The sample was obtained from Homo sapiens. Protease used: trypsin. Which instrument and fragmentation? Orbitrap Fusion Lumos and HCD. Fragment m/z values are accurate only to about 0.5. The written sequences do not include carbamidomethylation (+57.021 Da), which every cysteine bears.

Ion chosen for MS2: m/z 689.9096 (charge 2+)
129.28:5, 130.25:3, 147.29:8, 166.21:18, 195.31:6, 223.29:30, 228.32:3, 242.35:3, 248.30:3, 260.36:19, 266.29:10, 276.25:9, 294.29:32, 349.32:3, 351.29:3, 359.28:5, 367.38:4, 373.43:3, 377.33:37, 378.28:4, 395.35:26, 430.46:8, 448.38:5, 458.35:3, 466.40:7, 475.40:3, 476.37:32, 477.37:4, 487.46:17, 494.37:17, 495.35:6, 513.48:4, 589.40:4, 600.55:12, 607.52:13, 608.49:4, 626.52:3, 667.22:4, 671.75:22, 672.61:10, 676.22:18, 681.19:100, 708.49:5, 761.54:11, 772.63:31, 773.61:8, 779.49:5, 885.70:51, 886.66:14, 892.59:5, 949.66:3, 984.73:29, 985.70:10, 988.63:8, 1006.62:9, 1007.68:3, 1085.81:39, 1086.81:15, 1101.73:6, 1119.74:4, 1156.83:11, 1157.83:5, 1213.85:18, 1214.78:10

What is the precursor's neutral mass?
That works out to 1377.805 Da: (m/z − 1.00728) × 2.

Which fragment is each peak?
y1 at 147.29; y2 at 260.36; y3 at 373.43; y4 at 430.46; y5 at 487.46; y6 at 600.55; y7 at 671.75; y8 at 772.63; y9 at 885.70; y10 at 984.73; y11 at 1085.81; y12 at 1156.83; y13 at 1213.85; b1 at 166.21; b2 at 223.29; b3 at 294.29; b4 at 395.35; b5 at 494.37; b7 at 708.49; b8 at 779.49; b9 at 892.59; b10 at 949.66; b10²⁺ at 475.40; b11 at 1006.62; b12 at 1119.74; y1-H2O at 129.28; y2-H2O at 242.35; b3-H2O at 276.25; b4-H2O at 377.33; b5-H2O at 476.37; b6-H2O at 589.40; b8-H2O at 761.54; b11-H2O at 988.63; b12-H2O at 1101.73; a2 at 195.31; a3 at 266.29; a4 at 367.38; a5 at 466.40; b6 or y13²⁺ at 607.52; p-H2O²⁺ at 681.19; b5 13C at 495.35; y7 13C at 672.61; y8 13C at 773.61; y9 13C at 886.66; y10 13C at 985.70; b11 13C at 1007.68; y11 13C at 1086.81; y12 13C at 1157.83

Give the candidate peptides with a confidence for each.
{"(+27.99)-HGATVLTALGGILK": "fairly high"}

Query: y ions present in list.
y1, y2, y3, y4, y5, y6, y7, y8, y9, y10, y11, y12 and y13.

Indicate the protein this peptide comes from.
Myoglobin (MB, P02144), residues 65 to 78.